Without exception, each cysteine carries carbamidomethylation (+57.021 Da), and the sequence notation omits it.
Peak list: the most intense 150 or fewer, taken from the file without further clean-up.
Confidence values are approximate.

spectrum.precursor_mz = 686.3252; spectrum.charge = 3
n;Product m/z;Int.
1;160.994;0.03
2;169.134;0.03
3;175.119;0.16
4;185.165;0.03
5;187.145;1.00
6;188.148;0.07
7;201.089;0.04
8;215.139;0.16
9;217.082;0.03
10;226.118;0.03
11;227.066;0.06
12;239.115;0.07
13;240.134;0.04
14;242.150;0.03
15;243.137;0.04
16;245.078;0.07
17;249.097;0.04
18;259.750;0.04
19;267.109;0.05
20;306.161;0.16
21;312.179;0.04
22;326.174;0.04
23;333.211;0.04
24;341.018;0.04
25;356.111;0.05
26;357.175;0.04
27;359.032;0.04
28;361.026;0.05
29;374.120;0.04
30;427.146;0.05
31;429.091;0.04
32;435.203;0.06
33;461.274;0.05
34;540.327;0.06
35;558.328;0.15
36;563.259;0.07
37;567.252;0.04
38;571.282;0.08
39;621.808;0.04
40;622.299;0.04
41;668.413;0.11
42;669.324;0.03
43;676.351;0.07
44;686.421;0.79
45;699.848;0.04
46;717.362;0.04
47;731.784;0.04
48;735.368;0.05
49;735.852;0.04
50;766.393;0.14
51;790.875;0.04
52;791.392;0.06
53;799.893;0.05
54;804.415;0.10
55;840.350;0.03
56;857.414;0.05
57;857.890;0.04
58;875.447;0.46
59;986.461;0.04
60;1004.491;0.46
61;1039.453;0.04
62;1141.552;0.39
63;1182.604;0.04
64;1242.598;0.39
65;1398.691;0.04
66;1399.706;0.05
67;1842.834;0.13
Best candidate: TLEDEAK(+27.99)THEAQIQEMR, probability 90%
Monoisotopic mass: 2055.9531 Da
Precursor error: +0.3 ppm
Intensity explained: 68%
Backbone bonds with an ion: 15 of 16
From protein: Myosin-9 (Myh9, Q8VDD5)
Location: 1175-1191
Organism: Mus musculus
Precursor neutral mass: 2055.954 Da
Order not shown by the fragments: T1-L2
Ion assignments: 187.145 [a2], 875.447 [y7], 1004.491 [y8], 1242.598 [y10], 1141.552 [y9], 215.139 [b2], 306.161 [y2], 175.119 [y1], 1842.834 [y15], 804.415 [y6], 571.282 [y9(2+)], 676.351 [y5], 563.259 [y4], 188.148 [a2 M+1], 245.078 [internal ED], 239.115 [internal TH], 227.066 [internal ED-18], 435.203 [y3], 791.392 [y13-17(2+)], 799.893 [y13(2+)], 267.109 [internal HE], 857.414 [y14(2+)], 1399.706 [y11 M+1], 735.368 [y12(2+)], 356.111 [internal EDE-18], 1398.691 [y11], 326.174 [b3-18], 986.461 [y8-18], 374.120 [internal EDE], 790.875 [y13-18(2+)], 699.848 [y11(2+)], 621.808 [y10(2+)], 201.089 [internal EA], 243.137 [internal LE], 217.082 [internal ED-28], 242.150 [internal QI]

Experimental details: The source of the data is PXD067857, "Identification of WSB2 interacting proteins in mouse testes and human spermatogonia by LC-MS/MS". The study's record names Homo sapiens and Mus musculus. Experimental condition: material: testis lysate; treatment: anti-WSB2 pull-down. Enzyme: trypsin. Note that the instrument was Orbitrap Fusion Lumos. Multiply charged fragments may be listed at their singly charged m/z, since the data were charge-deconvoluted.